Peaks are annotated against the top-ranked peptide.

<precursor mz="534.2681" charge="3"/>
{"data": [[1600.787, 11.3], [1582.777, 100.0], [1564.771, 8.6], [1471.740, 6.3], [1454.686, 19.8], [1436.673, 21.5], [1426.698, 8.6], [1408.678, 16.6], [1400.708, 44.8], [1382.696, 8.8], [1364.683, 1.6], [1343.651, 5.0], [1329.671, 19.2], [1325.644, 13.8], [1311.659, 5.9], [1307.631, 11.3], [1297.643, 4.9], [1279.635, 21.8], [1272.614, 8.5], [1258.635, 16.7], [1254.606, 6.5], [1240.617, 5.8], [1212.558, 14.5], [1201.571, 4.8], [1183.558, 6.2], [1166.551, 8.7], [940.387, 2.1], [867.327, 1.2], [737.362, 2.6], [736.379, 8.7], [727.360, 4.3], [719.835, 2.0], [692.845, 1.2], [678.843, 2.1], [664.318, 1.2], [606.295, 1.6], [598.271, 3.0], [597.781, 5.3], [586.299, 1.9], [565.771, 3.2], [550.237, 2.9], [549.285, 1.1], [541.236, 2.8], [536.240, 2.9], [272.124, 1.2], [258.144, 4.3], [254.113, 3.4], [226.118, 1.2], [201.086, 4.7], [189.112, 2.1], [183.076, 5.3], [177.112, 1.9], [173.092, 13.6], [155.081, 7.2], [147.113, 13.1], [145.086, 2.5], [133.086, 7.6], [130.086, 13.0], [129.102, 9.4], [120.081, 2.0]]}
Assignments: none
Leading candidate: no reliable match

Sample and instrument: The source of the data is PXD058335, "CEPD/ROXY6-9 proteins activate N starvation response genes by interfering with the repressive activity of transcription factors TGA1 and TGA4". The sample derives from Arabidopsis thaliana. Sample conditions: strain: Col-0; material: root; treatment: biotin 150 µM, 1 h; extract: streptavidin pull-down of biotinylated proteins. The proteins had been digested by trypsin. Spectrometer: Q Exactive HF. These are deconvoluted peaks, so an ion of higher charge, the precursor included, can appear at its 1+ m/z.